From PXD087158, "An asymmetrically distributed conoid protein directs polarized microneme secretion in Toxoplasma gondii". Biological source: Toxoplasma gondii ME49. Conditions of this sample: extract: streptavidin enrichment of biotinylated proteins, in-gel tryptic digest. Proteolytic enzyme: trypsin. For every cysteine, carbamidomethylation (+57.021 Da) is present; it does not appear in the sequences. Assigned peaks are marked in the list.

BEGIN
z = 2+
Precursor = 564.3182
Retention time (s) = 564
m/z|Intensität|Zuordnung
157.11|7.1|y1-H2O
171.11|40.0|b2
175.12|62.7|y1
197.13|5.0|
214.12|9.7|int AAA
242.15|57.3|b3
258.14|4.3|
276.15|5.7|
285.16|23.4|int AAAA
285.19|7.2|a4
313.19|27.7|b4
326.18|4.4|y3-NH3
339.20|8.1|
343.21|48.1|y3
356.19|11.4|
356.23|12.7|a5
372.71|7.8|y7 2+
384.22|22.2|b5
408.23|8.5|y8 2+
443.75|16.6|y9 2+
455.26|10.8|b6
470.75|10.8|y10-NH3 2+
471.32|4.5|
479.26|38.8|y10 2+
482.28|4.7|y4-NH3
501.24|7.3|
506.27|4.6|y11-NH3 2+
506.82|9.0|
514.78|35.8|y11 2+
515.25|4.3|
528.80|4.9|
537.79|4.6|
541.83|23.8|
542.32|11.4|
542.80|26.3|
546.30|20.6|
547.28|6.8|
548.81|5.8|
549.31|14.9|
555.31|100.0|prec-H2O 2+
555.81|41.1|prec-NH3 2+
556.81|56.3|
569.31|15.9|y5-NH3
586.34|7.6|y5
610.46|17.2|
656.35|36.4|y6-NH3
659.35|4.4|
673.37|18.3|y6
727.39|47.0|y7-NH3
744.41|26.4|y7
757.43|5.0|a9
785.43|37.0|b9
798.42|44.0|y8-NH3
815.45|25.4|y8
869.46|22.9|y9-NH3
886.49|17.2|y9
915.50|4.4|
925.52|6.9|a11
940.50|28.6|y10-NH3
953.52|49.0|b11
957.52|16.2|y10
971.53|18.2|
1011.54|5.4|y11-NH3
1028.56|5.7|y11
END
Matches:
1. VAAAAASSRPAR, 0.99
Modifications: none
Molecular formula: C46H82N18O15
Calculated mass: 1126.6207 Da
Error: +1.0 ppm
Share of listed intensity explained: 78%
Bond coverage: 9 of 11
Source protein: Nuclear migration protein nudC (TGME49_233680, A0A125YI33)
Organism: Toxoplasma gondii
Observed mass: 1126.622 Da